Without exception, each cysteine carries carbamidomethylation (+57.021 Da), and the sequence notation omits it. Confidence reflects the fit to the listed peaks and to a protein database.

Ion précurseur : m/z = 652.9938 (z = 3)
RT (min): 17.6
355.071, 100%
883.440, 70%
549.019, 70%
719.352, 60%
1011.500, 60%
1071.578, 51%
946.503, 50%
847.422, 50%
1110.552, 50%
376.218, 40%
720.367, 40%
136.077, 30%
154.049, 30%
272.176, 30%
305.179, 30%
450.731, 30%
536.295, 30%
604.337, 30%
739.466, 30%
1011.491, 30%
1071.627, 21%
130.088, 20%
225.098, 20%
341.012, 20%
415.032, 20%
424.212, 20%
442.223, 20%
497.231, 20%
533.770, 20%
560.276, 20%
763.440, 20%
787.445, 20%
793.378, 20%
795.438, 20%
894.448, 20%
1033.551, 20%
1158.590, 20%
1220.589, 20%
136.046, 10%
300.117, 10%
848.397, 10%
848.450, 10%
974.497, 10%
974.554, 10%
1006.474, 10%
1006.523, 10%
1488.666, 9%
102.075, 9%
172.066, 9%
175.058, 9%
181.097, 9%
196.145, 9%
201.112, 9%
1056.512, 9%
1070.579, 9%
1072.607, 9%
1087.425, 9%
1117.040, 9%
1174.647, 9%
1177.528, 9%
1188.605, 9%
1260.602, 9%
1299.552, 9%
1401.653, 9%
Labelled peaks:
| m/z | ion |
|---|---|
| 305.179 | y3+ +TGK |
| 376.218 | y4+ +A |
| 604.337 | y6+ +DI |
| 719.352 | y7+ +D |
| 847.422 | y8+ +Q |
| 424.212 | y8++ |
| 720.367 | b6+ |
| 883.440 | b7+ +Y |
| 442.223 | b7++ |
| 1011.491 | b8+ +Q |
| 1110.552 | b9+ +V |
| 130.088 | y1-NH3+ |
| 1056.512 | y10-H2O+ |
| 1220.589 | b10-H2O+ |
| 136.077 | Y immonium |
Match: YGLRTEYQVQDDIATGK
Conf.: almost certain, 99%
PTMs: none; Molecular formula: C85H133N23O30; Calculated mass: 1955.9589 Da; Precursor mass error: +0.4 ppm; Intensity explained: 34%; Cleavages seen: 8 of 16; Precursor neutral mass: 1955.960 Da

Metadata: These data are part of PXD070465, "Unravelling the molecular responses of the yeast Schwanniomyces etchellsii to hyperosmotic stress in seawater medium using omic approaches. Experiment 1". Recorded for this sample: organism: Schwanniomyces etchellsii; strain: CECT 11406; material: yeast cells. Protease: trypsin. Measurements were performed with TripleTOF 6600+ as the instrument.